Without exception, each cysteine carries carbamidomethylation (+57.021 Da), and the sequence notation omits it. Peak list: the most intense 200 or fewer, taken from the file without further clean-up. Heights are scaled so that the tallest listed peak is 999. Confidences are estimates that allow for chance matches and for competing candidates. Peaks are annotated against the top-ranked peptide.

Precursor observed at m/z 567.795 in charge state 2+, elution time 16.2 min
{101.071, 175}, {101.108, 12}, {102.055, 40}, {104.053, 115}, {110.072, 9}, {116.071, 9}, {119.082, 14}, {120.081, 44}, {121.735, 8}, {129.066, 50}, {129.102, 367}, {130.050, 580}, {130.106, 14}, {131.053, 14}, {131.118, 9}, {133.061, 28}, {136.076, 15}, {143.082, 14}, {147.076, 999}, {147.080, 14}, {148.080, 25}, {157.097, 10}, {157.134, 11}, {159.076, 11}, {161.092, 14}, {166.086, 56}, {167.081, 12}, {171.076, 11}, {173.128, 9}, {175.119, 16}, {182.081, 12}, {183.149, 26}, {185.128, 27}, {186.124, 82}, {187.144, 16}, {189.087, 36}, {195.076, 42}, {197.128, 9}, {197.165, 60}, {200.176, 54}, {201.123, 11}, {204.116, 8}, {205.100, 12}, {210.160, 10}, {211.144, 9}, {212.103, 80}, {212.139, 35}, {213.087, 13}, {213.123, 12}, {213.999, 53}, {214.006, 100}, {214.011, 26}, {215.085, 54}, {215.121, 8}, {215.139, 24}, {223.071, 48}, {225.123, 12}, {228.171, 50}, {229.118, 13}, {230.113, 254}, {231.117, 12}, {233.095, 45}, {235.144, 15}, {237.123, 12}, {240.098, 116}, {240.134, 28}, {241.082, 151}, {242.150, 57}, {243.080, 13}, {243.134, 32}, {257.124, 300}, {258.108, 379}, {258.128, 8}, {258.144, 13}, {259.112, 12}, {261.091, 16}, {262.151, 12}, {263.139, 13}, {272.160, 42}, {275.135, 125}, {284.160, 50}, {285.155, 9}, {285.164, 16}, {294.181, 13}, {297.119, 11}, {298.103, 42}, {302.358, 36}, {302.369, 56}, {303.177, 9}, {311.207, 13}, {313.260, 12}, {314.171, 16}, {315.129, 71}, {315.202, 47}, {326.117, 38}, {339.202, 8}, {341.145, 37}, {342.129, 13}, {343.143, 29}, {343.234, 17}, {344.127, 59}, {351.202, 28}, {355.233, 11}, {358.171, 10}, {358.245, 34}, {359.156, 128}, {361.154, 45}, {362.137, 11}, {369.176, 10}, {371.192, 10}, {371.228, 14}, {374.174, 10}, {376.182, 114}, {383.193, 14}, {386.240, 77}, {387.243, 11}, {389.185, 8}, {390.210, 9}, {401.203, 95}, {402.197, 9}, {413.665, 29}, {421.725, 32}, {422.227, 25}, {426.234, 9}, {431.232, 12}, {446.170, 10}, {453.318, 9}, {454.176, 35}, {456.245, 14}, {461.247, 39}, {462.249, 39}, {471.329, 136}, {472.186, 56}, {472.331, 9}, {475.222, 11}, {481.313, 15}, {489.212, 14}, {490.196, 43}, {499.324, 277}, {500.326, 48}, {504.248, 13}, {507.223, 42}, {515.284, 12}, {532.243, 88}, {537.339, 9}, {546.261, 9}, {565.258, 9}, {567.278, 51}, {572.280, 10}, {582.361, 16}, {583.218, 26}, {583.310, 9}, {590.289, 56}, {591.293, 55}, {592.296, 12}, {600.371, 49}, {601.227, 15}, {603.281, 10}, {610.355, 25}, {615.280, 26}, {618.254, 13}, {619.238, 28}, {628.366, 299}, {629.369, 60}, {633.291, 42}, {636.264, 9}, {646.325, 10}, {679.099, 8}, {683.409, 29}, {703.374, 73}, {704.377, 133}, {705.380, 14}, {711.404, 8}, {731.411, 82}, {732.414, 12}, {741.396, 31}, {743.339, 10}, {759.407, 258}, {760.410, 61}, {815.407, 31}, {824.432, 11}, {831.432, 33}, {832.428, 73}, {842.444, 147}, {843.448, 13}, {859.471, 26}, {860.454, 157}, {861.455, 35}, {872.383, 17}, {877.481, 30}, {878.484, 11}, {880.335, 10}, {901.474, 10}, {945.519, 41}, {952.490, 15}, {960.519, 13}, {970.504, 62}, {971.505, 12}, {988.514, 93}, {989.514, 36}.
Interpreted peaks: 147.076 y1+, 275.135 y2+, 376.182 y3+, 507.223 y4+, 636.264 y5+, 228.171 b2+, 315.202 b3+, 386.240 b4+, 499.324 b5+, 628.366 b6+, 759.407 b7+, 860.454 b8+, 988.514 b9+, 129.066 y1-H2O+, 130.050 y1-NH3+, 257.124 y2-H2O+, 258.108 y2-NH3+, 358.171 y3-H2O+, 359.156 y3-NH3+, 489.212 y4-H2O+, 490.196 y4-NH3+, 618.254 y5-H2O+, 619.238 y5-NH3+, 210.160 b2-H2O+, 211.144 b2-NH3+, 481.313 b5-H2O+, 610.355 b6-H2O+, 741.396 b7-H2O+, 842.444 b8-H2O+, 421.725 b8-H2O++, 970.504 b9-H2O+, 101.108 a1+, 200.176 a2+, 358.245 a4+, 471.329 a5+, 600.371 a6+, 731.411 a7+, 960.519 a9+, 157.134 int AI-CO, 159.076 int SA, 185.128 int AI, 205.100 int MT-CO, 212.103 int TQ-H2O, 215.085 int MT-H2O, 215.139 int IE-CO, 225.123 int IE-H2O, 230.113 int TQ, 233.095 int MT, 240.134 int VSA-H2O, 243.080 int EM-H2O, 243.134 int IE, 258.144 int VSA, 261.091 int EM, 272.160 int SAI, 314.171 int AIE, 343.143 int MTQ-H2O, 344.127 int EMT-H2O, 361.154 int MTQ, 362.137 int EMT, 371.228 int VSAI, 374.174 int IEM, 401.203 int SAIE, 475.222 int IEMT, 101.071 immonium Q, 102.055 immonium E, 104.053 immonium M, 131.053 y1-NH3+ isotope, 148.080 y1+ isotope, 231.117 int TQ isotope, 258.128 y2-H2O+ isotope, 259.112 y2-NH3+ isotope, 387.243 b4+ isotope, 422.227 b8-H2O++ isotope, 472.331 a5+ isotope, 500.326 b5+ isotope, 629.369 b6+ isotope, 732.414 a7+ isotope, 760.410 b7+ isotope, 843.448 b8-H2O+ isotope, 861.455 b8+ isotope, 971.505 b9-H2O+ isotope, 989.514 b9+ isotope
ID: KVSAIEMTQQ
P(correct): 99%
Modified residues: none | Chemical formula: C47H83N13O17S | Share of listed intensity explained: 65% | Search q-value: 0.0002 | Observed mass: 1133.575 Da

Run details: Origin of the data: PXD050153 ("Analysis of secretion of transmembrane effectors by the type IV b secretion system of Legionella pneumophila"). Species sampled: Legionella pneumophila. Sucrose gradient membrane fractionation into 12 fractions, optional 8 M urea extraction, SDS-PAGE, in-gel trypsin/chymotrypsin digestion; Easy-nLC 1200 reversed phase 57 or 87 min gradient, Q Exactive HF data-dependent HCD. Cleaved with trypsin. The technique used to fragment the peptides was HCD.